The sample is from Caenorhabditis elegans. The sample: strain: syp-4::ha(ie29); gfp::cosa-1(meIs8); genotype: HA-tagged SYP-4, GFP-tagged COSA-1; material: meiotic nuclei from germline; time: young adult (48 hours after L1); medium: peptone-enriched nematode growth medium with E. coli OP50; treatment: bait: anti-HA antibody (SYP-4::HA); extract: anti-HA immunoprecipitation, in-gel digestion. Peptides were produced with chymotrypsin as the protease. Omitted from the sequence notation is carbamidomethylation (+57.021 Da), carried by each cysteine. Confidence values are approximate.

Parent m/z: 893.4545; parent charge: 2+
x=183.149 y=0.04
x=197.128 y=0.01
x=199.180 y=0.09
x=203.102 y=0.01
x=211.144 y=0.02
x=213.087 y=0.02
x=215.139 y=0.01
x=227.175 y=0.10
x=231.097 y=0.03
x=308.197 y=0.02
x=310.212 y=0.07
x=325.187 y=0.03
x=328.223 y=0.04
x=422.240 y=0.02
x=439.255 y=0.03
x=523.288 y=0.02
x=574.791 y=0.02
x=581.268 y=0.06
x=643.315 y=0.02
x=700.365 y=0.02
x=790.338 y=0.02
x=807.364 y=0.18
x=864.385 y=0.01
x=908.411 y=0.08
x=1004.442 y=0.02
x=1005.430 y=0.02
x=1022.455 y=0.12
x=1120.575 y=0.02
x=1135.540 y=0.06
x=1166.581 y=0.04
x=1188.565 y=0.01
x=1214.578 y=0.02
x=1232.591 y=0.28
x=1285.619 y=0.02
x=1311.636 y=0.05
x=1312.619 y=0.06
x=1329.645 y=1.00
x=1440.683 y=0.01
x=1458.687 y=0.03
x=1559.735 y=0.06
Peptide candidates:
  LLTEPPLNTPENREY, very strong
Molecular formula: C79H124N20O27 | Mass error: -0.0 ppm | Backbone bonds with an ion: 9 of 14 | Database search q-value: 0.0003
Peak annotations: 183.149 = internal-PL-CO, 197.128 = internal-LT-H2O, 199.180 = a2, 203.102 = internal-TE-CO, 211.144 = internal-PL, 213.087 = internal-TE-H2O, 215.139 = internal-LT, 227.175 = b2, 231.097 = internal-TE, 308.197 = internal-PPL, 310.212 = b3-H2O, 325.187 = internal-PLN, 328.223 = b3, 422.240 = internal-PPLN, 439.255 = b4-H2O, 523.288 = internal-PPLNT, 581.268 = y4, 790.338 = y6-NH3, 807.364 = y6, 908.411 = y7, 1004.442 = y8-H2O, 1005.430 = y8-NH3, 1022.455 = y8, 1135.540 = y9, 1214.578 = y10-H2O, 1232.591 = y10, 1311.636 = y11-H2O, 1312.619 = y11-NH3, 1329.645 = y11, 1440.683 = y12-H2O, 1458.687 = y12, 1559.735 = y13